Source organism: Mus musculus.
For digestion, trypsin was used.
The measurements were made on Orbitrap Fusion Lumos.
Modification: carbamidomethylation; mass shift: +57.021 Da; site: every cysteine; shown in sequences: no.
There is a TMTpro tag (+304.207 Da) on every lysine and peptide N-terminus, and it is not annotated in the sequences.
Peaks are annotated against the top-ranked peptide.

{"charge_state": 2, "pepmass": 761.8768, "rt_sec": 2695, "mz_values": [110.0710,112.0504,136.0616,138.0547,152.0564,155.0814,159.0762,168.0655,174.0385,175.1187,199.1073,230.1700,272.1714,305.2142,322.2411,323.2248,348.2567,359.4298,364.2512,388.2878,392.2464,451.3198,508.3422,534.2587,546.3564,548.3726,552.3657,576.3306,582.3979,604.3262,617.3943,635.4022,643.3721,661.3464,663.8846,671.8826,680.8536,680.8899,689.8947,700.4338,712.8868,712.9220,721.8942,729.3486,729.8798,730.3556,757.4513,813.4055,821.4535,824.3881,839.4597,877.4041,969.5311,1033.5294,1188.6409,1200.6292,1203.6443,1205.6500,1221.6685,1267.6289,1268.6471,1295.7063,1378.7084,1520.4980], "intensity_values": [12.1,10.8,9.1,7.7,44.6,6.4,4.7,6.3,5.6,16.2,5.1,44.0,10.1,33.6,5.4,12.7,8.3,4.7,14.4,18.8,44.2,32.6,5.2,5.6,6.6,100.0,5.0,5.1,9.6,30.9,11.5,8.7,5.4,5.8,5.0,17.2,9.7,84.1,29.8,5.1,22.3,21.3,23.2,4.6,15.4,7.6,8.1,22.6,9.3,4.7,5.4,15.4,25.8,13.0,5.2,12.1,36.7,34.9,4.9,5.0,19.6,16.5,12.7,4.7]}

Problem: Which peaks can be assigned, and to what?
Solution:
ion	m/z
y2	548.3726
b1	392.2464
intact tag	305.2142
y1	451.3198
b3	604.3262
parent-H3PO4(2+)	712.8868
b6-H3PO4	877.4041
parent-CH4SO(2+)	729.8798
a1	364.2512
y7-H3PO4	1033.5294
y3-H3PO4	617.3943
y5-H3PO4	821.4535
b4	661.3464
a3	576.3306

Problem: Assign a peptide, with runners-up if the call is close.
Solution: SPDGM[Oxidation]S[Phospho]PK (high, 99%)

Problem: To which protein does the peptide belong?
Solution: Unconventional myosin-IXb (Myo9b, Q9QY06), residues 1101 to 1108.